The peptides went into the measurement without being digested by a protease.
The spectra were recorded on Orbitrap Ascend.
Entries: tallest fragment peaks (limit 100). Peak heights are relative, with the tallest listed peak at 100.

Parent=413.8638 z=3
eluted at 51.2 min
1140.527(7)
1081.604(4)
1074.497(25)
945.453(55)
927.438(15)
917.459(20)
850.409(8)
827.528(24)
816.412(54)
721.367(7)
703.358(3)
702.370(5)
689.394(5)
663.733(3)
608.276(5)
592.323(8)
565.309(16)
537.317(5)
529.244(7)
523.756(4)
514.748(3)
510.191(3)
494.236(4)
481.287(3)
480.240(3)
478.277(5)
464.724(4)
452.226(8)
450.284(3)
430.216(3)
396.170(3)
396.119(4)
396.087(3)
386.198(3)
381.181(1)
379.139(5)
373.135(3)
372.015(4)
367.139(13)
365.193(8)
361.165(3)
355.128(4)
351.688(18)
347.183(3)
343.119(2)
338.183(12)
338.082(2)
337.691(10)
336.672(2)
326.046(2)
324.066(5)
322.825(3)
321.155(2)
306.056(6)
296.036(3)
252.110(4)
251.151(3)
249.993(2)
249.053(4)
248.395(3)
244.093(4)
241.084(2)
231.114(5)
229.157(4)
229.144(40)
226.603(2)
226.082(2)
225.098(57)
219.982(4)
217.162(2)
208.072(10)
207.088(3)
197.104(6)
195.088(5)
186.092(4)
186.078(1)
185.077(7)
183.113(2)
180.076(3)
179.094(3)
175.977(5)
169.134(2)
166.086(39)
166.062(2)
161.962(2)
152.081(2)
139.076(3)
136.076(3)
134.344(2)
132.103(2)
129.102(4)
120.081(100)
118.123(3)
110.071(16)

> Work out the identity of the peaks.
[(166.086, "y1"), (225.098, "b2"), (338.183, "b3"), (452.226, "b4"), (565.309, "b5"), (702.370, "b6"), (351.688, "b6^2"), (816.412, "b7"), (945.453, "b8"), (1074.497, "b9"), (207.088, "b2-H2O"), (927.438, "b8-H2O"), (529.244, "b9-NH3^2"), (197.104, "a2"), (537.317, "a5"), (917.459, "a8"), (226.082, "internal-NE-H2O"), (244.093, "internal-NE"), (251.151, "internal-HL"), (252.110, "internal-HN"), (355.128, "internal-NEE-H2O"), (365.193, "internal-HLN"), (373.135, "internal-NEE"), (478.277, "internal-HLNI"), (494.236, "internal-IHNE"), (510.191, "internal-HNEE"), (110.071, "H immonium"), (120.081, "F immonium")]

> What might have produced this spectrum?
1) SHLNIHNEEF (near certain, 99%)

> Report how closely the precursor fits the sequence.
Error +1.3 ppm vs. calculated m/z 413.8633.

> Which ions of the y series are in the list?
y1.